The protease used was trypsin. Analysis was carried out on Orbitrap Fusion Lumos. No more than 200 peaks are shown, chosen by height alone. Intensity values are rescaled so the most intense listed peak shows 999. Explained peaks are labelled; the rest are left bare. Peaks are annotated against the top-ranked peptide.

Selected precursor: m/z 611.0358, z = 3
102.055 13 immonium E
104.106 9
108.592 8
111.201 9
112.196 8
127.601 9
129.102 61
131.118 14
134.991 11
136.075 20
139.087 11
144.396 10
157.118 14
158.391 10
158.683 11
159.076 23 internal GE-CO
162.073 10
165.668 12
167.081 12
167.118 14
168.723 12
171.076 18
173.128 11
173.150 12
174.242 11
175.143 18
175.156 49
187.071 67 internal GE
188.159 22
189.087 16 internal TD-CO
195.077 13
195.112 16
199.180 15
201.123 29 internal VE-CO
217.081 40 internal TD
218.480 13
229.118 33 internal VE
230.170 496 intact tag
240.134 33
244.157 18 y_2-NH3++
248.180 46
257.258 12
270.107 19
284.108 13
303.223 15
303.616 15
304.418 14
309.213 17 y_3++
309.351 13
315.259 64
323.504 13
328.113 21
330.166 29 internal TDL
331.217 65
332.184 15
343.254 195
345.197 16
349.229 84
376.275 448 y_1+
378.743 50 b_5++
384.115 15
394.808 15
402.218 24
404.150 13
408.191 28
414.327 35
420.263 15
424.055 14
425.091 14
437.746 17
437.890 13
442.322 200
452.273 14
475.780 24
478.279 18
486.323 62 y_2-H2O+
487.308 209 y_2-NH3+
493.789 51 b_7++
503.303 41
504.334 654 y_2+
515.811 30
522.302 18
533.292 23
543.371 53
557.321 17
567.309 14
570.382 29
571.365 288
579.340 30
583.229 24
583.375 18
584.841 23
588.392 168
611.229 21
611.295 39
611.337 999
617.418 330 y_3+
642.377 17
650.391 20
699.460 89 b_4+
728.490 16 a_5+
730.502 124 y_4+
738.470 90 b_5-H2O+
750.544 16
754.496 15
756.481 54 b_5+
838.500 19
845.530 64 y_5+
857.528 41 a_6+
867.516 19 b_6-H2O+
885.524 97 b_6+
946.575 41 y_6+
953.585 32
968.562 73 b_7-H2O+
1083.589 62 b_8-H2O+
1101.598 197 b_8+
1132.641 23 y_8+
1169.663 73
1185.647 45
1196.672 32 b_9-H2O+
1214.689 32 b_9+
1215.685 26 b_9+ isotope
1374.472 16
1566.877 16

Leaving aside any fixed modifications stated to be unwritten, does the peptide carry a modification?
Yes. The peptide carries the following: a TMT 6/10/11-plex tag on K4 and a TMT 6/10/11-plex tag on K12.

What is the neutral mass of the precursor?
From (m/z − 1.00728) × 3 we get 1830.086 Da.

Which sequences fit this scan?
LVEK(+229.16)GETDLIQK(+229.16) (near certain)

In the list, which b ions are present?
b4, b5, b6, b7, b8 and b9.

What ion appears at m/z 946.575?
m/z: 946.575 | Ion: y_6+ | Description: the last 6 residues (TDLIQK), charge 1+

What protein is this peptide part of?
Leucine-rich PPR motif-containing protein, mitochondrial (Lrpprc, Q6PB66), residues 864 to 875.

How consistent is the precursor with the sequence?
Against the calculated m/z of 611.0362, the error is -0.7 ppm.